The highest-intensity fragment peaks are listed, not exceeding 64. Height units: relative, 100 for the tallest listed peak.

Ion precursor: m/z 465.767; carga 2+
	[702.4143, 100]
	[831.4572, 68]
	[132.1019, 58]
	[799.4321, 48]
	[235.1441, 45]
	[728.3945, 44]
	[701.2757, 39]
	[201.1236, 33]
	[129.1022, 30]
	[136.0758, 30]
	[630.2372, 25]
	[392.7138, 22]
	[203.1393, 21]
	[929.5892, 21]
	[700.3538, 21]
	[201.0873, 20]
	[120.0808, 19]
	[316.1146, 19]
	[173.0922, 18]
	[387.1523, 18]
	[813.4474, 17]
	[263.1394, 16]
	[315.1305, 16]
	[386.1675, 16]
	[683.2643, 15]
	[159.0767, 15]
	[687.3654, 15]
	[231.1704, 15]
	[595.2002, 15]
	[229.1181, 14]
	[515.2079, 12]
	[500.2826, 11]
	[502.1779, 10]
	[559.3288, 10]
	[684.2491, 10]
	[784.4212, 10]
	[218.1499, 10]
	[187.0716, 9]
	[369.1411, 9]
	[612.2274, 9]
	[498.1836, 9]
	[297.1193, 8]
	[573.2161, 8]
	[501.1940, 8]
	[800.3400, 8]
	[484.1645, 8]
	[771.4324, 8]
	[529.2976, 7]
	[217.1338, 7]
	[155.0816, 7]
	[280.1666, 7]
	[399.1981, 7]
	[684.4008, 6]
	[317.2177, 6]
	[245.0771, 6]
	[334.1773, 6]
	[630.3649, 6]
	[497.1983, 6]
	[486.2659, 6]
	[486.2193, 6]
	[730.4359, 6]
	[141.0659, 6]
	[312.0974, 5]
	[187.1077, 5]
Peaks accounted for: 702.4143 y6, 831.4572 y7, 132.1019 y1, 799.4321 b7, 728.3945 b6, 201.1236 a2, 203.1393 y2, 813.4474 y7-H2O, 229.1181 b2, 500.2826 int(ETRI), 771.4324 a7, 684.4008 y6-H2O, 486.2659 b4
Best hit: VETRIEAL [0.99]
Elemental formula: C40H71N11O14 | Calculated monoisotopic mass: 929.5182 Da | Matched intensity: 39% | Bonds covered: 5 of 7 | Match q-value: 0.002 | Protein match: Exocyst complex component 2 (EXOC2, Q96KP1) | Precursor neutral mass: 929.519 Da
Further peaks fit a co-eluting peptide: FPSAPDVKA [z=2] - 218.1499 y2, 317.2177 y3, 529.2976 y5, 687.3654 y7, 784.4212 y8

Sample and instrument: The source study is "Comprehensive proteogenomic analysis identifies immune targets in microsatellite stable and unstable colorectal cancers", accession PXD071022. Sample organism: Homo sapiens. Conditions of this sample: material: primary tumor tissue (large intestine); clinical group: colorectal adenocarcinoma; extract: HLA class I peptides (W6/32 immunoprecipitation). Peptides analyzed as is, no protease digest. Mass spectrometer used: Orbitrap Ascend.